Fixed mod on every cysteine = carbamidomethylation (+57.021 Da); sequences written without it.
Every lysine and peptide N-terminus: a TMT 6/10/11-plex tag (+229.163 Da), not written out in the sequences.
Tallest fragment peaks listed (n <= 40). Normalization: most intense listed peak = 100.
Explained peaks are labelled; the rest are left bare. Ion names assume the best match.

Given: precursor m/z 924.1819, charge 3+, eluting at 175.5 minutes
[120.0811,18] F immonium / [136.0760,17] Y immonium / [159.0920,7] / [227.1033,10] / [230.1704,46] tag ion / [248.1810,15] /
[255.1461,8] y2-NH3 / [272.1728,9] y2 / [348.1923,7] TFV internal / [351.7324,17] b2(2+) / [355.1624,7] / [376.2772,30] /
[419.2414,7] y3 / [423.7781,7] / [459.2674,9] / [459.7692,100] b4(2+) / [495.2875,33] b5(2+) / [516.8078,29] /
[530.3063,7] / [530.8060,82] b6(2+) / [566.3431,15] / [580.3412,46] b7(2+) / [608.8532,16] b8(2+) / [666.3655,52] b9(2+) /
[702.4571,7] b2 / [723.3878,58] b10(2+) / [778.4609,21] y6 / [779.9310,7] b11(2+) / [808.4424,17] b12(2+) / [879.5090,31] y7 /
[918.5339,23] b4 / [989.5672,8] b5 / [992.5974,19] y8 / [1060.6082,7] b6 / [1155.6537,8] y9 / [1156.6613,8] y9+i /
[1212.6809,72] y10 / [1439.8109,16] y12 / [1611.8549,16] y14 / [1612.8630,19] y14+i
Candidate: KDTDAAVGDNIGYITFVLFPR
Confidence: fairly high, 90%
Calculated monoisotopic mass: 2769.5107 Da; Mass error: +4.7 ppm; Matched intensity: 85%; Bond coverage: 15 of 20; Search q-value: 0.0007; Protein: Actin-related protein 2/3 complex subunit 2 (ARPC2, O15144); Location: 210-230; Organism: Homo sapiens; Termini: one end was not made by the enzyme

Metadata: This one is from Homo sapiens. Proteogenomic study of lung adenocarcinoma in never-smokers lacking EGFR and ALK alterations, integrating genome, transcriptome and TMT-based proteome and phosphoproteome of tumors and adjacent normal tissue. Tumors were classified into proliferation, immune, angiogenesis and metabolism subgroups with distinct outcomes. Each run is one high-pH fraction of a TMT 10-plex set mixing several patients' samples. Sample details: material: lung tissue; clinical group: never-smoker lung adenocarcinoma without EGFR or ALK alteration; extract: tryptic peptides, high-pH reversed-phase fraction, global proteome; fraction: 17. Digest: trypsin. The mass spectrometer used was Q Exactive, with HCD as the fragmentation method.